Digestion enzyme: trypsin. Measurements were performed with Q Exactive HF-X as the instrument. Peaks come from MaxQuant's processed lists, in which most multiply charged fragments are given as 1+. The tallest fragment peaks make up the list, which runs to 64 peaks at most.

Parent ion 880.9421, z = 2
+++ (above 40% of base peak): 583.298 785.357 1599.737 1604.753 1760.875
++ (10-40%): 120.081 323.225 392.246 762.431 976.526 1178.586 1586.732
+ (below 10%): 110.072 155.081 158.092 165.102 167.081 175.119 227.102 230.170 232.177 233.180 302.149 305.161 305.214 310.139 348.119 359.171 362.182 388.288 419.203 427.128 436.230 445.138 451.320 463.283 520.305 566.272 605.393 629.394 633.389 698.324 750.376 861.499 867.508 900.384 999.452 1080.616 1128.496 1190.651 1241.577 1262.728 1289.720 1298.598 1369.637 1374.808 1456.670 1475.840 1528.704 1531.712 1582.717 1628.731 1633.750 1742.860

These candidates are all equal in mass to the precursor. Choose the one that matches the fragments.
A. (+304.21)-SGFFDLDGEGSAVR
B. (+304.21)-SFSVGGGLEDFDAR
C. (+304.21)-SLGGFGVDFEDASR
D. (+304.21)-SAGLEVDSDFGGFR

Choice D, (+304.21)-SAGLEVDSDFGGFR. How many b and y ions match? 3 for A, 3 for B, 3 for C and 19 for D.

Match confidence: secure, 99%
Marked peaks: precursor at 1760.875 | y5 at 583.298 | y7 at 785.357 | imm(F) at 120.081 | b9 at 1178.586 | b5 at 762.431 | b1 at 392.246 | b7 at 976.526 | y1 at 175.119 | y13 at 1369.637 | y9 at 999.452 | tag ion at 305.214 | y12 at 1298.598 | b2 at 463.283 | b4 at 633.389 | b3 at 520.305 | y8 at 900.384 | b6 at 861.499 | y10 at 1128.496 | y5-NH3 at 566.272 | y1-NH3 at 158.092 | y4-NH3 at 419.203 | y2-NH3 at 305.161 | y4 at 436.230 | y11 at 1241.577 | y6 at 698.324 | a4 at 605.393 | y3-NH3 at 362.182